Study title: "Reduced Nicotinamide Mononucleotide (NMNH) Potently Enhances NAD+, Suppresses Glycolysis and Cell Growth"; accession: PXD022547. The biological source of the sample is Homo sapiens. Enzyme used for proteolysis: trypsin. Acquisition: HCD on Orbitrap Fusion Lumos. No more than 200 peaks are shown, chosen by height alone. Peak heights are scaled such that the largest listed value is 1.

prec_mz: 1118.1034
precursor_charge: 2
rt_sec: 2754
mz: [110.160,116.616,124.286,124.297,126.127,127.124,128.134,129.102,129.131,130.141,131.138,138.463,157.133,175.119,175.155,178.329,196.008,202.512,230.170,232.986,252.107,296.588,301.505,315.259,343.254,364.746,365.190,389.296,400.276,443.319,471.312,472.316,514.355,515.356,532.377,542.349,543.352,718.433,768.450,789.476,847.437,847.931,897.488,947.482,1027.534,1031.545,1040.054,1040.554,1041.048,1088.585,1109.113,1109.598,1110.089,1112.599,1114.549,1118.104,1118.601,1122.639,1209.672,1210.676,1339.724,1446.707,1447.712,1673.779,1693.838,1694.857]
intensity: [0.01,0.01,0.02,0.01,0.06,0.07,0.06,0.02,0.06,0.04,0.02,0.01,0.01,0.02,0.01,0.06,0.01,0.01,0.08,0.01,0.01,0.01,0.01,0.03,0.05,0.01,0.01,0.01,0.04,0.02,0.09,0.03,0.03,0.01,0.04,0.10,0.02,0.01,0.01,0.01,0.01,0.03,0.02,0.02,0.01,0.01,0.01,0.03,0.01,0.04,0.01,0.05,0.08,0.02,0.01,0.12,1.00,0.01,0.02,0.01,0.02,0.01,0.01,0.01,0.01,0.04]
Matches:
* (+229.16)-LGAAPEEESAYVAGEK(+229.16)R | very high
Chemical formula: C92[13C]8H161N23[15N]2O32 | Residues the ladder does not order: P5-E6, A10-V12, G14-E15
Explained peaks: 175.119 -> y1; 532.377 -> y2; 718.433 -> y4; 789.476 -> y5; 1122.639 -> y8; 1209.672 -> y9; 1693.838 -> y13; 847.437 -> y13^2+; 343.254 -> b1; 400.276 -> b2; 471.312 -> b3; 542.349 -> b4; 768.450 -> b6; 897.488 -> b7; 315.259 -> a1; 443.319 -> a3; 514.355 -> a4; 1109.113 -> precursor-H2O^2+; 1109.598 -> precursor-NH3^2+; 1118.104 -> precursor^2+; 230.170 -> cleaved tag; 126.127 -> reporter ion; 127.124 -> reporter ion; 128.134 -> reporter ion; 129.131 -> reporter ion; 130.141 -> reporter ion; 131.138 -> reporter ion; 472.316 -> b3 13C; 515.356 -> a4 13C; 543.352 -> b4 13C; 847.931 -> y13^2+ 13C; 1210.676 -> y9 13C